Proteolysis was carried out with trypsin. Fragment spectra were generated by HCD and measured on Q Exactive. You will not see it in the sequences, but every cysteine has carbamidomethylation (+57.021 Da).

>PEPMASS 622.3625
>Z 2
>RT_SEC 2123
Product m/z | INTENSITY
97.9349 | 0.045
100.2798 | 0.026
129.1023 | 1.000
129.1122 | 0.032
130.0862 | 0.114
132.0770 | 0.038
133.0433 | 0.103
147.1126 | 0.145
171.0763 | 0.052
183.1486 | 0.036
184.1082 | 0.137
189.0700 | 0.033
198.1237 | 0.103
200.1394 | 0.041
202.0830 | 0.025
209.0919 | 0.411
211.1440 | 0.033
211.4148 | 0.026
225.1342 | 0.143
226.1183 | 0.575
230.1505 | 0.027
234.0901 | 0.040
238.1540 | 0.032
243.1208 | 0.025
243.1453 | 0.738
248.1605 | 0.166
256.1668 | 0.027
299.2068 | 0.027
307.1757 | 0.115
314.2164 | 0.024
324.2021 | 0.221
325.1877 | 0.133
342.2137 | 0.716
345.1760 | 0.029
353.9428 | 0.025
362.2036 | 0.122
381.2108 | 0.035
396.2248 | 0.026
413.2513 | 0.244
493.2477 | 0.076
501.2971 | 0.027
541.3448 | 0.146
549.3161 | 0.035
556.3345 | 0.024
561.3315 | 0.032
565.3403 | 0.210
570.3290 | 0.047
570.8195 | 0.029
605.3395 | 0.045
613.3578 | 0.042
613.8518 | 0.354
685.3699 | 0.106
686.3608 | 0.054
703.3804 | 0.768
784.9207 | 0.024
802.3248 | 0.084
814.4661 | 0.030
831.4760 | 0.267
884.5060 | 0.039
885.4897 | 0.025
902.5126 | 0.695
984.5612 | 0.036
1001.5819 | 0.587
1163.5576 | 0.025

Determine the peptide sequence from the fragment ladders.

Neutral mass 1242.710 Da (precursor m/z 622.3625, 2+).

The y ions, taken from the C-terminus, build up from water plus a proton (19.018):
y1 147.1126: +128.0948 = K
y2 248.1605: +101.0479 = T
y3 362.2036: +114.0431 = N
y4 493.2477: +131.0441 = M
y6 703.3804: +210.1327 = a gap, perhaps L/I + P
y7 831.4760: +128.0956 = K
y8 902.5126: +71.0366 = A
y9 1001.5819: +99.0693 = V
Step from the final y ion to the whole peptide (MH+): 242.14 = a gap, perhaps E + L/I, or K + N

Series: b; read from: N-terminus; start: a proton (1.007):
b2 243.1453: +242.1380 = a gap, perhaps E + L/I, or K + N
b3 342.2137: +99.0684 = V
b4 413.2513: +71.0376 = A
b5 541.3448: +128.0935 = K

Sequence with mass gaps: [242.1380 Da]VAK[210.1327 Da]MNTK.

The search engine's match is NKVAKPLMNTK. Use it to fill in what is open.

Gap 242.1380 -> NK (242.138)
Gap 210.1327 -> PL (210.137)
Whole peptide: calculated 1242.712 Da, measured 1242.710.

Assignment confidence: 0.99
Peak annotations: {"129.1023": "y1-H2O", "130.0862": "y1-NH3", "147.1126": "y1", "183.1486": "int. PL-CO", "200.1394": "int. AK", "211.1440": "int. PL", "225.1342": "b2-H2O", "226.1183": "b2-NH3", "230.1505": "y2-H2O", "243.1453": "b2", "248.1605": "y2", "299.2068": "int. KVA", "314.2164": "a3", "324.2021": "b3-H2O", "325.1877": "b3-NH3", "342.2137": "b3", "345.1760": "y3-NH3", "362.2036": "y3", "396.2248": "b4-NH3", "413.2513": "b4", "493.2477": "y4", "501.2971": "y9++", "541.3448": "b5", "549.3161": "b10++", "556.3345": "y10-H2O++", "565.3403": "y10++", "613.3578": "precursor-H2O++", "613.8518": "precursor-NH3++", "685.3699": "y6-H2O", "686.3608": "y6-NH3", "703.3804": "y6", "831.4760": "y7", "884.5060": "y8-H2O", "885.4897": "y8-NH3", "902.5126": "y8", "984.5612": "y9-NH3", "1001.5819": "y9"}